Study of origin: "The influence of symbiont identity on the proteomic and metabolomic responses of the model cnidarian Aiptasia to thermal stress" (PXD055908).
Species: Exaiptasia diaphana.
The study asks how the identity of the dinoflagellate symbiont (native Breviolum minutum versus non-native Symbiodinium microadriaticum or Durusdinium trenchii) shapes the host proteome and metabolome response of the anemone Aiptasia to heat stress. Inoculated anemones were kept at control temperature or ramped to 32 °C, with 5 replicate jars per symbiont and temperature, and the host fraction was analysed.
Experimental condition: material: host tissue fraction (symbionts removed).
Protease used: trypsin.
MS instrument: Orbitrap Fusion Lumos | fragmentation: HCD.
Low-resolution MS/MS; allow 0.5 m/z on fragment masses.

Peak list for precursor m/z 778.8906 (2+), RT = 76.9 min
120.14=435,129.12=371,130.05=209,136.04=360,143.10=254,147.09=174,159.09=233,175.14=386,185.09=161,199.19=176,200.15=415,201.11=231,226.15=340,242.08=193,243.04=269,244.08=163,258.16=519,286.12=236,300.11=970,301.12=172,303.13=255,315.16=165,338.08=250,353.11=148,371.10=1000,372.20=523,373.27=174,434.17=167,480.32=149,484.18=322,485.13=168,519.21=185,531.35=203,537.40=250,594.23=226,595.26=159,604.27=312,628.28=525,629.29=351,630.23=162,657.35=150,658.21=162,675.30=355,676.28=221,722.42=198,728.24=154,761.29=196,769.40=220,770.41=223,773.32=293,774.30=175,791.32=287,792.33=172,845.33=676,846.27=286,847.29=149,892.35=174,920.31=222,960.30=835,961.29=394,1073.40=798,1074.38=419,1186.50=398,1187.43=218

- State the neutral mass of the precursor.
  In daltons, 1555.767, from (m/z − 1.00728) × 2.

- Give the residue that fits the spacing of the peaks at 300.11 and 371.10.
  The observed gap, 70.99, agrees with the residue mass of alanine (A), 71.04.

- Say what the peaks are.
  - 175.14: y1
- 338.08: y2
- 604.27: y4
- 675.30: y5
- 845.33: y7
- 960.30: y8
- 1073.40: y9
- 537.40: y9 2+
- 1186.50: y10
- 722.42: y13 2+
- 243.04: b2
- 300.11: b3
- 371.10: b4
- 484.18: b5
- 769.40: b8
- 658.21: y5-NH3
- 353.11: b4-H2O
- 136.04: immonium Y
- 846.27: y7 M+1
- 961.29: y8 M+1
- 1074.38: y9 M+1
- 1187.43: y10 M+1

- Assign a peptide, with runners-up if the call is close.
  #1 (ac)-AEGALLDGIAHEYR | 0.99

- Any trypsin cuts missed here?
  Missed sites: 0.